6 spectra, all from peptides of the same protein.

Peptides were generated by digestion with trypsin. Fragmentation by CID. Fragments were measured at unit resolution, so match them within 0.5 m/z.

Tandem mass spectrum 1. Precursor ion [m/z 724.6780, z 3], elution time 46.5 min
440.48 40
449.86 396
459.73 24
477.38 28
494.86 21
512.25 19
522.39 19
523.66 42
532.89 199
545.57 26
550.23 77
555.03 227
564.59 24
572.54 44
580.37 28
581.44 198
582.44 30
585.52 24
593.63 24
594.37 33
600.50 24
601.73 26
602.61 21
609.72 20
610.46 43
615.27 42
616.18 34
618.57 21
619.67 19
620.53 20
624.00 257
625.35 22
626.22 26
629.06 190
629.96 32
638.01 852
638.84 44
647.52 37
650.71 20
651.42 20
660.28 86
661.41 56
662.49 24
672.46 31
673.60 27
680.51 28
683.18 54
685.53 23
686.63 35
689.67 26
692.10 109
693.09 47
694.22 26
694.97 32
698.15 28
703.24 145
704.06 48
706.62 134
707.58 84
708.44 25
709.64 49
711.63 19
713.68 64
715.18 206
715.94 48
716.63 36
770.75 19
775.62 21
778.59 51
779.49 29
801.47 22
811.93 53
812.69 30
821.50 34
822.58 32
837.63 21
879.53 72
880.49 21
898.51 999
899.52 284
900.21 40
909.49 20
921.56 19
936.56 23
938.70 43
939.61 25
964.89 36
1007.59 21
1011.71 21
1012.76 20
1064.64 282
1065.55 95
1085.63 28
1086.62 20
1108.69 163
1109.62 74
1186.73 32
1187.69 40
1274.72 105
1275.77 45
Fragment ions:
y8²⁺: 449.86
b9²⁺: 532.89
y10²⁺: 555.03
b10²⁺: 581.44
b11-H2O²⁺: 629.06
b11²⁺: 638.01
y6: 672.46
y7: 801.47
b7: 879.53
y8: 898.51
y8 13C: 899.52
b8: 936.56
y9: 1011.71
b9: 1064.64
b9 13C: 1065.55
y10: 1108.69
y10 13C: 1109.62
b11: 1274.72
Peptide candidates: {"MRFDPMTGQPIPEGNEQPK": "99%"}

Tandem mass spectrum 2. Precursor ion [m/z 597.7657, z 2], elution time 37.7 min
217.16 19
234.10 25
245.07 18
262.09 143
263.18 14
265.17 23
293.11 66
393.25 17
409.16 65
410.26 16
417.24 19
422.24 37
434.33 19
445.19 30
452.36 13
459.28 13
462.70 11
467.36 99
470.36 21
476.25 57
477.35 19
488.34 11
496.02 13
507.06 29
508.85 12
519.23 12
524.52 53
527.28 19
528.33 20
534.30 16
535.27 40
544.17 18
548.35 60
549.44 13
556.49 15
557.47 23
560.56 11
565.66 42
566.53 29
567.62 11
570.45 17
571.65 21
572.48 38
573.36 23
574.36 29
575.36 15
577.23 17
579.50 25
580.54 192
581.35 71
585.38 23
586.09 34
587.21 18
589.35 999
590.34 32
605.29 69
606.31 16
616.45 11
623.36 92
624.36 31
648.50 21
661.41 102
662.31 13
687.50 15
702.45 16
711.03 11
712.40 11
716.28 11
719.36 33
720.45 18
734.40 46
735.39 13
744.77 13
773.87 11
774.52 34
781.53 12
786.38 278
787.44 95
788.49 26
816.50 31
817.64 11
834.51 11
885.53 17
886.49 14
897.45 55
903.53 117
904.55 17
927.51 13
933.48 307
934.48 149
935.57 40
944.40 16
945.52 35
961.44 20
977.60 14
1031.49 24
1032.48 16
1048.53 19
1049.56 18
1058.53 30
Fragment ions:
b2: 262.09
b3: 409.16
b3 13C: 410.26
y7²⁺: 467.36
y4: 476.25
y4 13C: 477.35
y5-H2O: 605.29
y5: 623.36
y5 13C: 624.36
b5: 719.36
b5 13C: 720.45
y6: 786.38
y6 13C: 787.44
y7: 933.48
y7 13C: 934.48
b8-NH3: 1031.49
b8-NH3 13C: 1032.48
Peptide candidates: {"FNFYM[Oxidation]NQSK": "99%"}

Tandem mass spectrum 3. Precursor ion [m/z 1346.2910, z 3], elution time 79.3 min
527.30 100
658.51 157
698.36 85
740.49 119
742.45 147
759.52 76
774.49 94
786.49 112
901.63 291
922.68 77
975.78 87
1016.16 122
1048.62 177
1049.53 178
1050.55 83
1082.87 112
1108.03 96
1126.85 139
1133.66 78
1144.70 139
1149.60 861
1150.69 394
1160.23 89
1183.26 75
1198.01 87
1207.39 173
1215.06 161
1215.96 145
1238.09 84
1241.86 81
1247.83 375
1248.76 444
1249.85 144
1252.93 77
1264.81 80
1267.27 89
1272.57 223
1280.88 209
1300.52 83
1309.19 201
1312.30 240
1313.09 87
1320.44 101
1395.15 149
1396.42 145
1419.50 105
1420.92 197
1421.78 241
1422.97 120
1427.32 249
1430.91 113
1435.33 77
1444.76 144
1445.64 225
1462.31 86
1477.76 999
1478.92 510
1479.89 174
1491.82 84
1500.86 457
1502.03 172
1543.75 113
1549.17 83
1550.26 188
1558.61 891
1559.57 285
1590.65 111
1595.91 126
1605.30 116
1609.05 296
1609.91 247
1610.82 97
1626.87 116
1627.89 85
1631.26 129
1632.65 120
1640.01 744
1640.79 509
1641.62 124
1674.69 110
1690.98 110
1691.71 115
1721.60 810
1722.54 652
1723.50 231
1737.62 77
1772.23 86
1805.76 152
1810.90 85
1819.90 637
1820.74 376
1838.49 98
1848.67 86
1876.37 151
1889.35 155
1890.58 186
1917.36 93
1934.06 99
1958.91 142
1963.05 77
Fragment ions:
y5-H2O: 527.30
y6: 658.51
b7-NH3: 742.45
b7: 759.52
y7: 786.49
y8: 901.63
y9: 1048.62
y10: 1149.60
y10 13C: 1150.69
b21²⁺: 1215.06
y23²⁺: 1247.83
y11: 1248.76
y11 13C: 1249.85
b22²⁺: 1280.88
b23²⁺: 1309.19
y24²⁺: 1312.30
b25²⁺: 1395.15
y13: 1420.92
y26²⁺: 1427.32
b26²⁺: 1444.76
y14: 1477.76
y14 13C: 1478.92
y27²⁺: 1500.86
b13: 1543.75
y28²⁺: 1558.61
y29²⁺: 1640.01
y30²⁺: 1721.60
b31-H2O²⁺: 1737.62
y33²⁺: 1876.37
b34²⁺: 1889.35
y34²⁺: 1934.06
b17: 1958.91
Peptide candidates: {"GLDNPVYYDFTEEKDGDLEDLMGGDVTFDQIDAVLK": "99%"}

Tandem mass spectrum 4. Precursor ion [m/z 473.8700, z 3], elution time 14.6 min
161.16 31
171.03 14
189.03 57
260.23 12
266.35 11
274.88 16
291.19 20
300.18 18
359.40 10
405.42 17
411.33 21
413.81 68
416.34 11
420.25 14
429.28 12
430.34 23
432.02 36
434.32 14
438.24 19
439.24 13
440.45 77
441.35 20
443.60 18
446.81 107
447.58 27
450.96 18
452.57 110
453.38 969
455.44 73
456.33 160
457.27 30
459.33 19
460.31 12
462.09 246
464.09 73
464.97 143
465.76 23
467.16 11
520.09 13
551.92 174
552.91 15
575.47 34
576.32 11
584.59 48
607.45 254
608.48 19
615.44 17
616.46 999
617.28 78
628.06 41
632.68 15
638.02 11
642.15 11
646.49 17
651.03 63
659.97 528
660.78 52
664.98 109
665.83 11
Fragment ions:
a2: 161.16
b2: 189.03
y7²⁺: 413.81
b4: 464.97
y9²⁺: 551.92
y10-H2O²⁺: 607.45
y10²⁺: 616.46
y11²⁺: 659.97
Peptide candidates: {"TSEM[Oxidation]EYDKESGK": "99%"}

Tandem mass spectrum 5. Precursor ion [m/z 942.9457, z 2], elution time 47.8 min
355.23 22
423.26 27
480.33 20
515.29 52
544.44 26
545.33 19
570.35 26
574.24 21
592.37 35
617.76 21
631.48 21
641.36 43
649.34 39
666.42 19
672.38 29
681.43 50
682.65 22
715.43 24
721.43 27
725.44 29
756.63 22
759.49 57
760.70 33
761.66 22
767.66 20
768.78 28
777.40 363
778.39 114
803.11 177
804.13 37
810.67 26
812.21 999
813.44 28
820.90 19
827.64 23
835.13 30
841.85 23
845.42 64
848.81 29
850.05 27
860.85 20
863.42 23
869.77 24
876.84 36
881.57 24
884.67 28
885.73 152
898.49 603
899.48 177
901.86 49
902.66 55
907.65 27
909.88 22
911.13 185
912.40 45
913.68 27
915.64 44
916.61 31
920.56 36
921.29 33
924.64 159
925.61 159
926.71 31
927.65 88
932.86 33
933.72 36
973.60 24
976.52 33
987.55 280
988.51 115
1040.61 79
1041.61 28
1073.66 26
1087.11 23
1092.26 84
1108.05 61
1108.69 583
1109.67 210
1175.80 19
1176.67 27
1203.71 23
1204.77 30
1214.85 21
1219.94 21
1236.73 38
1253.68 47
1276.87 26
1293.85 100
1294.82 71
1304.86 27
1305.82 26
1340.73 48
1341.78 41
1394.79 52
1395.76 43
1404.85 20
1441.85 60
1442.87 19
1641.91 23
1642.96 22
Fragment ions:
b5-H2O: 574.24
b5: 592.37
b6: 649.34
y6: 672.38
b7: 777.40
b7 13C: 778.39
y15-H2O²⁺: 803.11
y15²⁺: 812.21
y8-NH3: 881.57
y8: 898.49
y8 13C: 899.48
b9: 987.55
b9 13C: 988.51
y10: 1108.69
y10 13C: 1109.67
y11: 1236.73
b12-NH3: 1253.68
y12: 1293.85
y12 13C: 1294.82
y13: 1394.79
y13 13C: 1395.76
b15: 1641.91
b15 13C: 1642.96
Peptide candidates: {"FDPMTGQPIPEGNEQPK": "99%"}

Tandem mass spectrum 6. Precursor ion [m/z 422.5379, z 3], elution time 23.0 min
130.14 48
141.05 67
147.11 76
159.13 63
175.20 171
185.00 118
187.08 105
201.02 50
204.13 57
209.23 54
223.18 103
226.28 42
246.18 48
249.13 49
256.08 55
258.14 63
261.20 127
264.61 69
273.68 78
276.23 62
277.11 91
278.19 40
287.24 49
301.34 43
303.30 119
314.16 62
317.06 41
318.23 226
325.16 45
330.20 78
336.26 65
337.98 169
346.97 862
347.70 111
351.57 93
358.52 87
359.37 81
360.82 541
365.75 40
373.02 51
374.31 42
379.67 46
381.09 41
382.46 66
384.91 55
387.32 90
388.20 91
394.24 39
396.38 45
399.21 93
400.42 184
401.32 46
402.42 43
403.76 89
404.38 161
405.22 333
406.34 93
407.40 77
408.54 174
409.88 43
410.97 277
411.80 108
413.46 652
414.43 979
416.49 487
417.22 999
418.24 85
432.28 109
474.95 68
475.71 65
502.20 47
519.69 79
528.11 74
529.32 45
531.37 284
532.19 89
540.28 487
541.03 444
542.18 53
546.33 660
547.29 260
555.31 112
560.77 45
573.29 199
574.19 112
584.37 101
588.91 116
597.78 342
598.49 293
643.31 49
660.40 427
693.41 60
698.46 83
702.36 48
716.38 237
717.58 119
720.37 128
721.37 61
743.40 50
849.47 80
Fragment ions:
y1-NH3: 130.14
y1: 147.11
a2: 159.13
b2: 187.08
y2: 204.13
y5²⁺: 273.68
y3: 318.23
y6²⁺: 346.97
b6²⁺: 360.82
y10³⁺ or y4-H2O: 399.21
y4: 417.22
y4 13C: 418.24
y9²⁺: 540.28
y5: 546.33
y5 13C: 547.29
b5-H2O: 555.31
b5: 573.29
y10²⁺: 597.78
y6: 693.41
b6-H2O: 702.36
b6: 720.37
b6 13C: 721.37
b7: 849.47
Peptide candidates: {"ADKEEFEVNGK": "99%"}

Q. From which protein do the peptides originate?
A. Uncharacterized protein (SAMN02745229_04003, A0A1M6G0C2, Butyrivibrio fibrisolvens).

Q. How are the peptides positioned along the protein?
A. MRFDPMTGQPIPEGNEQPK (1-19), FDPMTGQPIPEGNEQPK (3-19), FNFYMNQSK (169-177), GLDNPVYYDFTEEKDGDLEDLMGGDVTFDQIDAVLK (184-219), ADKEEFEVNGK (247-257), TSEMEYDKESGK (389-400).

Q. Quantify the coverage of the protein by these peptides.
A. Coverage 18% (87/495 residues).